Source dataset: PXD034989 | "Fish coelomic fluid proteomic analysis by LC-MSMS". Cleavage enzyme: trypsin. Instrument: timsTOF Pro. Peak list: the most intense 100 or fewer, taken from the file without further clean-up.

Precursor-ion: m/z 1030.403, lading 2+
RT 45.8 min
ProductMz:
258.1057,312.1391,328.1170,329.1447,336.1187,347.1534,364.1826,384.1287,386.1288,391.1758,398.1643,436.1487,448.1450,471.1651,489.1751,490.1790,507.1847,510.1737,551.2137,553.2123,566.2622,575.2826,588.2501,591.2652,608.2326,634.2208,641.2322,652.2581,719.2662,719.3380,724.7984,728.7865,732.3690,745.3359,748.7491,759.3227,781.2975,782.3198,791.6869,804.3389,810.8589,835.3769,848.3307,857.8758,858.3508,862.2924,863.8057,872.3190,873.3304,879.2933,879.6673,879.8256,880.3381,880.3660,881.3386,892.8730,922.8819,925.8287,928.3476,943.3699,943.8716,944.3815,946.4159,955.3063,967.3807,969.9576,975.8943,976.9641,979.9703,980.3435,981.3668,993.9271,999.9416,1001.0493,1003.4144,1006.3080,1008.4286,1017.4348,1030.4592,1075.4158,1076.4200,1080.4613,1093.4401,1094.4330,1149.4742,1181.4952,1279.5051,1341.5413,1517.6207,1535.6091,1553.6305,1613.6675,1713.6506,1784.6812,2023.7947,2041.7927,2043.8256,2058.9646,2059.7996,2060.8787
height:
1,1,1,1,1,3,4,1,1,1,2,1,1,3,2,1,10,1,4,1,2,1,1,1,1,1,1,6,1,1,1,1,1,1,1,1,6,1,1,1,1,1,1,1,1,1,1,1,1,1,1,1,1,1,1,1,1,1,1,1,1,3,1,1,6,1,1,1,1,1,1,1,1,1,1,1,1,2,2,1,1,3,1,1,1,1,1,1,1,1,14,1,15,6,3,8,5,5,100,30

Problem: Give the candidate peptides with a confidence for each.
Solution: SSTAC(cam)PDC(cam)TLWETC(cam)DEK, probability 99%

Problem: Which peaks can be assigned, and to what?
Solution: 2059.7996 precursor, 1713.6506 y13, 1553.6305 y12, 507.1847 b5, 781.2975 y6, 967.3807 y7, 652.2581 y5, 551.2137 y4, 1080.4613 y8, 347.1534 b4, 489.1751 b5-H2O, 719.2662 b7, 1093.4401 b10, 1341.5413 y10, 879.2933 b8, 1535.6091 y12-H2O, 490.1790 b5-H2O 13C, 258.1057 b3-H2O, 980.3435 b9, 848.3307 y13-H2O²⁺, 329.1447 b4-H2O, 1076.4200 b10-H2O 13C, 1279.5051 b11, 391.1758 y3, 1181.4952 y9, 728.7865 y11²⁺, 1075.4158 b10-H2O, 943.8716 y15²⁺ 13C, 591.2652 y9²⁺, 943.3699 y15²⁺

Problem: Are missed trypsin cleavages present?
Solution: No, none.